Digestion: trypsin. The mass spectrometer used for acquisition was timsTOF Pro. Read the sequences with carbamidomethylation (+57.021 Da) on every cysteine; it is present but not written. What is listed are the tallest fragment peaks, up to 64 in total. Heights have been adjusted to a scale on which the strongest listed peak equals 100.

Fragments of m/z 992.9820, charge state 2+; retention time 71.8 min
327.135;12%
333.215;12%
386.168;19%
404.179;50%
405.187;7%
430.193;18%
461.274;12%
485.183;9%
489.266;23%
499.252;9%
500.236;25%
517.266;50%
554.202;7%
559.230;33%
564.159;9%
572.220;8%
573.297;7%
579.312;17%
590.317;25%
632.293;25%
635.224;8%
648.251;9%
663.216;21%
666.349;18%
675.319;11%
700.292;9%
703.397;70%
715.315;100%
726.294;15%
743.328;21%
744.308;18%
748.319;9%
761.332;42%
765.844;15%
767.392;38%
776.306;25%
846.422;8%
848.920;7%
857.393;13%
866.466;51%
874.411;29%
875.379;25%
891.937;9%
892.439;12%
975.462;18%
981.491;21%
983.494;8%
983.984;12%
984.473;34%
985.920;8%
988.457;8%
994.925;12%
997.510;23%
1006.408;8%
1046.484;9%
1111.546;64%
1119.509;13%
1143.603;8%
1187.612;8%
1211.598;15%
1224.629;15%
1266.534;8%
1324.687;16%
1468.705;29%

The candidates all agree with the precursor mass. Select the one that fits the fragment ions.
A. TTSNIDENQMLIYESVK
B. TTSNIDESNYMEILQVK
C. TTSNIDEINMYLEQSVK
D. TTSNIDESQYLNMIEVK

Selected: C, TTSNIDEINMYLEQSVK. The matched b and y ions number 9 for A, 7 for B, 18 for C and 7 for D.

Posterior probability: 99%
Ion assignments: 333.215: y3, 386.168: b4-H2O, 404.179: b4, 430.193: internal SNID, 461.274: y4, 489.266: a5, 499.252: y8++, 500.236: b5-NH3, 517.266: b5, 573.297: y5-NH3, 590.317: y5, 632.293: b6, 703.397: y6, 743.328: b7-H2O, 744.308: b7-NH3, 761.332: b7, 846.422: a8, 857.393: b8-NH3, 866.466: y7, 874.411: b8, 891.937: y15++, 892.439: y15++ isotope, 983.984: precursor-H2O++, 984.473: precursor-NH3++, 988.457: b9, 997.510: y8, 1111.546: y9, 1119.509: b10, 1224.629: y10, 1468.705: y12
Probable second peptide in the scan: GADCCVLVMDVTSPTSFK, 2+, precursor 993.95. Ions: 564.159: b5, 579.312: y5, 666.349: y6, 767.392: y7, 776.306: b7, 875.379: b8, 981.491: y9, 1211.598: y11, 1324.687: y12